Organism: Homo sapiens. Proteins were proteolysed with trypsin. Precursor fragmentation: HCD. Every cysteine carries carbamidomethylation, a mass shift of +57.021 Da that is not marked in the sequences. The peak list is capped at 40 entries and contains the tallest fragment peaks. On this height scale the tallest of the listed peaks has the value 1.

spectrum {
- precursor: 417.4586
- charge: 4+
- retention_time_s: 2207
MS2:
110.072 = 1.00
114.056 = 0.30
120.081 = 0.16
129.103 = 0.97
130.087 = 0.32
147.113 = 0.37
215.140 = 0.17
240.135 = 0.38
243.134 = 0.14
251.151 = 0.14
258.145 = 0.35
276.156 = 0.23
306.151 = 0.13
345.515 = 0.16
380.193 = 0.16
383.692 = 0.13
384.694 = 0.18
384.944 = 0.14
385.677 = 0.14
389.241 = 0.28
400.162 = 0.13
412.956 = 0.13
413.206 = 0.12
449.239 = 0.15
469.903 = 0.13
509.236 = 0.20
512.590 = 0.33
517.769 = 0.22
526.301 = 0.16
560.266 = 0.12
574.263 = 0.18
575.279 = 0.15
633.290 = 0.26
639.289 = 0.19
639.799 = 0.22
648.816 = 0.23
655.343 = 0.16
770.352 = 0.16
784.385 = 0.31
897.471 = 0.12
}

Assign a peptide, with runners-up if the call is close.
[+42.0106]-AEKFDHLEEHLEK (0.99)

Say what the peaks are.
147.113 (y1+ +K), 276.156 (y2+ +E), 389.241 (y3+ +L), 526.301 (y4+ +H), 655.343 (y5+ +E), 784.385 (y6+ +E), 897.471 (y7+ +L), 449.239 (y7++), 517.769 (y8++ +H), 345.515 (y8+++), 575.279 (y9++ +D), 648.816 (y10++ +F), 114.056 (b1+ +[+42.0106]-A), 633.290 (b5+), 770.352 (b6+ +H), 385.677 (b6++), 639.799 (b10++), 129.103 (y1-H2O+), 130.087 (y1-NH3+), 258.145 (y2-H2O+), 383.692 (y6-H2O++), 412.956 (p-H2O++++), 413.206 (p-NH3++++), 215.140 (internal-LE-CO), 243.134 (internal-LE), 251.151 (internal-HL), 380.193 (internal-HLE), 400.162 (internal-FDH), 509.236 (internal-HLEE), 110.072 (imm. H), 120.081 (imm. F)

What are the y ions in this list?
y1, y2, y3, y4, y5, y6, y7, y8, y9 and y10.

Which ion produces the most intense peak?
Peak at m/z 110.072, assigned imm. H: the immonium ion of histidine.

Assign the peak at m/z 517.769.
The peak at m/z 517.769 comes from y8++, that is, the last 8 residues (HLEEHLEK), charge 2+.